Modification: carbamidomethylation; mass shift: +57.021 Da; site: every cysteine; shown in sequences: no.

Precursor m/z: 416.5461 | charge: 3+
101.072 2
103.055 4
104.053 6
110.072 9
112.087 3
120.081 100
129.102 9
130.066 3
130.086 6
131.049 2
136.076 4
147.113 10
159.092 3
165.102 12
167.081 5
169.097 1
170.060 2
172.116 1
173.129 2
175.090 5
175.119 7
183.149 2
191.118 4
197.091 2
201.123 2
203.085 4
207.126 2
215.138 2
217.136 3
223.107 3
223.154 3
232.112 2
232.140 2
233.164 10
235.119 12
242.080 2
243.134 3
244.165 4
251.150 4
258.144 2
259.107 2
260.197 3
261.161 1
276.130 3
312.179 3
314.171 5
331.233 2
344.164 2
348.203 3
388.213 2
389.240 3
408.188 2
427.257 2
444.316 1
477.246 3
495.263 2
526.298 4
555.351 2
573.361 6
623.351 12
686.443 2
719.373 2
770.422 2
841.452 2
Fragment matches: 147.113 y1 +K, 389.240 y3 +IE, 526.298 y4 +H, 623.351 y5 +P, 312.179 y5 2+, 770.422 y6 +F, 841.452 y7 +A, 276.130 b2 +FQ, 129.102 y1-H2O, 130.086 y1-NH3, 258.144 y2-H2O, 130.066 y2-NH3 2+, 259.107 b2-NH3, 175.090 internal MA-CO, 203.085 internal MA, 207.126 internal PH-CO, 215.138 internal IE-CO, 223.154 internal HI-CO, 235.119 internal PH, 243.134 internal IE, 251.150 internal HI, 348.203 internal PHI, 477.246 internal PHIE, 101.072 Imm-Q, 104.053 Imm-M, 110.072 Imm-H, 120.081 Imm-F
Candidate peptides:
- FQMAFPHIEK (confident)
Calculated mass: 1246.6169 Da | Precursor mass error: -0.3 ppm | Matched intensity: 66% | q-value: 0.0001 | Protein: Transmembrane protein (NCU03263, Q7SEG5) | Position in protein: 367-376 | Protein's organism: Neurospora crassa | Precursor neutral mass: 1246.616 Da

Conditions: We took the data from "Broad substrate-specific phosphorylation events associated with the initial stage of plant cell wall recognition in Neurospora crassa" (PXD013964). The material is from Neurospora crassa. Recorded for this sample: strain: FGSC 2489; genotype: wild type; medium: Vogel's salts, pre-grown on 2% sucrose; treatment: glucomannodextrins; dose: 2 mM; time: 2 minute. Proteins were digested with trypsin. Data were collected on Q Exactive.